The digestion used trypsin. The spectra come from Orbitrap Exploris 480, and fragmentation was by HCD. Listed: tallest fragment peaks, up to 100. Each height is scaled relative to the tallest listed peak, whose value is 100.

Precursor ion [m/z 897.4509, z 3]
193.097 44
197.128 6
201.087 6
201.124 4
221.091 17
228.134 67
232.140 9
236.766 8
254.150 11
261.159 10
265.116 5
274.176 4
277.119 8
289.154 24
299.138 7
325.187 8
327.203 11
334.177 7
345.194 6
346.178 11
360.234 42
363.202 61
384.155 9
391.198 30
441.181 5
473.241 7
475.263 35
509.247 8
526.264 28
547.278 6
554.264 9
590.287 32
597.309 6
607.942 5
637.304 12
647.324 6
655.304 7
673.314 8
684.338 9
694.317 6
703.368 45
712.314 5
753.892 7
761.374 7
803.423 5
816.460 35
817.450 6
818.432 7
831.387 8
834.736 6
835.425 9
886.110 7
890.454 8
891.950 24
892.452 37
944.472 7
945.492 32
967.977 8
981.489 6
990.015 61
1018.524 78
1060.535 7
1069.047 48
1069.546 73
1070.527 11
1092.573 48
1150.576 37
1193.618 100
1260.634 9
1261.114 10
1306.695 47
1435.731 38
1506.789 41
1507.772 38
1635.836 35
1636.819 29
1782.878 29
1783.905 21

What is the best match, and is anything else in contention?
GLGYYTGPVFEAELTFEILDDKGR
Confidence: high, 99%

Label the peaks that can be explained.
internal GY-CO 193.10, internal PV 197.13, internal EA 201.09, internal GY 221.09, b(3)+ 228.13, y(2)+ 232.14, internal GPV 254.15, internal YT 265.12, internal FE 277.12, internal LGY 334.18, y(3)+ 360.23, a(4)+ 363.20, internal GYY 384.16, b(4)+ 391.20, internal PVFE 473.24, y(4)+ 475.26, a(5)+ 526.26, b(5)+ 554.26, y(5)+ 590.29, y(10)++ 597.31, b(6)-H2O+ 637.30, b(6)+ 655.30, b(7)-H2O+ 694.32, y(6)+ 703.37, y(13)++ 753.89, y(7)+ 816.46, b(9)-H2O+ 890.45, y(15)++ 891.95, y(15)++ 13C 892.45, y(8)+ 945.49, y(17)-NH3++ 981.49, y(17)++ 990.02, y(18)++ 1018.52, y(19)-NH3++ 1060.54, y(19)++ 1069.05, y(19)++ 13C 1069.55, y(9)+ 1092.57, y(20)++ 1150.58, y(10)+ 1193.62, y(22)++ 1260.63, y(11)+ 1306.70, y(12)+ 1435.73, y(13)+ 1506.79, y(14)+ 1635.84, y(15)+ 1782.88

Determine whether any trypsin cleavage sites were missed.
1; cleavage was missed after K22.

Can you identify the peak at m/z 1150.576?
Peak at m/z 1150.576, assigned y(20)++: the last 20 residues (YTGPVFEAELTFEILDDKGR), charge 2+.

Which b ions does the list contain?
b3, b4, b5 and b6.

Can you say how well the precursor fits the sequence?
The theoretical value, m/z 897.4498, yields a relative error of +1.2 ppm.